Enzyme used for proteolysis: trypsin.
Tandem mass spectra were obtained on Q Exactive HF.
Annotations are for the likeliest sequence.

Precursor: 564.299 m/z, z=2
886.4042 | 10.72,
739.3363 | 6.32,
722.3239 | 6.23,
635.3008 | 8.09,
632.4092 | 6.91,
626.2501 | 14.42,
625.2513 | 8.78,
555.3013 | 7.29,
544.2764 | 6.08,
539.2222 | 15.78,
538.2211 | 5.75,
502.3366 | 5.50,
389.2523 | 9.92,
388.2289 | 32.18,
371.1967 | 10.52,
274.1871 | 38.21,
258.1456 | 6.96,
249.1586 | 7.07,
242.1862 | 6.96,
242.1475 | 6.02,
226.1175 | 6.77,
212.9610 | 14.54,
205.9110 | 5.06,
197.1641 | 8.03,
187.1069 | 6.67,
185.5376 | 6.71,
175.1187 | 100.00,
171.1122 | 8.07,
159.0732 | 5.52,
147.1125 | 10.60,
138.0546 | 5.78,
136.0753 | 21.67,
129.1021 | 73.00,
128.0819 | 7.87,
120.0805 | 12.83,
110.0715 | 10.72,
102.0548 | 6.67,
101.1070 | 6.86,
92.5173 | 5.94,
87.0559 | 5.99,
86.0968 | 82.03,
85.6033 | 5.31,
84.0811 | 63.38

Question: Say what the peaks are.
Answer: 175.1187 is y1; 274.1871 is y2; 388.2289 is y3; 539.2222 is y4; 626.2501 is y5; 739.3363 is y6; 886.4042 is y7; 242.1862 is b2; 389.2523 is b3; 502.3366 is b4; 101.1070 is a1; 84.0811 is immonium K-NH3; 86.0968 is immonium L/I; 87.0559 is immonium N; 120.0805 is immonium F

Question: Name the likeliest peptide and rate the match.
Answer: KLFLSC(triox)NVR - 90%

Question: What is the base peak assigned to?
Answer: Ion: y1. m/z: 175.1187. Corresponds to the last residue (R), charge 1+.

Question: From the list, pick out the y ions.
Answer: y1, y2, y3, y4, y5, y6 and y7.

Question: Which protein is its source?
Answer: Acyl-coenzyme A thioesterase THEM4 (THEM4, A1A4L1), residues 204 to 212.

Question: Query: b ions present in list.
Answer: b2, b3 and b4.